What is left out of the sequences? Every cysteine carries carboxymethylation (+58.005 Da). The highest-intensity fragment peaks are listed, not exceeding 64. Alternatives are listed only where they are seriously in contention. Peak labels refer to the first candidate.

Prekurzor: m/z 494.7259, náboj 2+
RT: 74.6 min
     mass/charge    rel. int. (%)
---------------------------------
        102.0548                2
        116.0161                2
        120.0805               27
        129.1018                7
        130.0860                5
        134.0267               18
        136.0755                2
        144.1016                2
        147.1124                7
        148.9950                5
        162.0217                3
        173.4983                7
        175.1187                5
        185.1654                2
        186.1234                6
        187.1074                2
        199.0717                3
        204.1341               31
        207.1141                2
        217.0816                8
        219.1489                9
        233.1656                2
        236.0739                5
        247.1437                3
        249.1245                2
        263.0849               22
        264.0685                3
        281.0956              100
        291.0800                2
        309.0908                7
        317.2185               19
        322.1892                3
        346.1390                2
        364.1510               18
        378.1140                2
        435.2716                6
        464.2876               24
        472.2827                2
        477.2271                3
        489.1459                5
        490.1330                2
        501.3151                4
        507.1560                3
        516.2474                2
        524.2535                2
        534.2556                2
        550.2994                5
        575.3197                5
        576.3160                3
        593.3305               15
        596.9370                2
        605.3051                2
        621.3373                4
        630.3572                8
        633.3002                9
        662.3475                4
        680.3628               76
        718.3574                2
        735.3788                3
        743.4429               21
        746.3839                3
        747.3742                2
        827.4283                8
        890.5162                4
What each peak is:
y1 147.1124
y2 204.1341
y3 317.2185
y4 464.2876
y5 593.3305
y6 680.3628
y7 827.4283
b2 309.0908
y1-H2O 129.1018
y1-NH3 130.0860
y2-H2O 186.1234
y2-NH3 187.1074
y5-H2O 575.3197
y6-H2O 662.3475
b2-H2O 291.0800
b3-H2O 378.1140
b4-H2O 507.1560
a1 134.0267
a2 281.0956
int. SE-H2O 199.0717
int. SE 217.0816
int. FSE-H2O 346.1390
int. FSE 364.1510
immonium E 102.0548
immonium F 120.0805
Sequence: CFSEFLGK
Match probability: 0.99
Modified residues: only the fixed ones
Elemental formula: C45H65N9O14S
Calculated monoisotopic mass: 987.4372 Da
Precursor mass error: +0.1 ppm
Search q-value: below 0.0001
Neutral mass: 987.437 Da
Probably co-isolated: ARFEELNADLFR, charge 3, m/z 494.26; its peaks: y1 175.1187, y2 322.1892, y3 435.2716, y4 550.2994, y5 621.3373, b5 633.3002, y6 735.3788, b6 746.3839

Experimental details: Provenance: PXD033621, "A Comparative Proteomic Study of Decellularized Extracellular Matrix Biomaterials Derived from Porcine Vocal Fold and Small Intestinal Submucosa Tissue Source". Taxonomy: Sus scrofa. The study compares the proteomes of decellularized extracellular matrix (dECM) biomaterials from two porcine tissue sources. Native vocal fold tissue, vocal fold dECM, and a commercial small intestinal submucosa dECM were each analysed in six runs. Conditions of this sample: material: vocal fold; treatment: native (not decellularized). Enzyme used for proteolysis: trypsin. The data come from Orbitrap Fusion.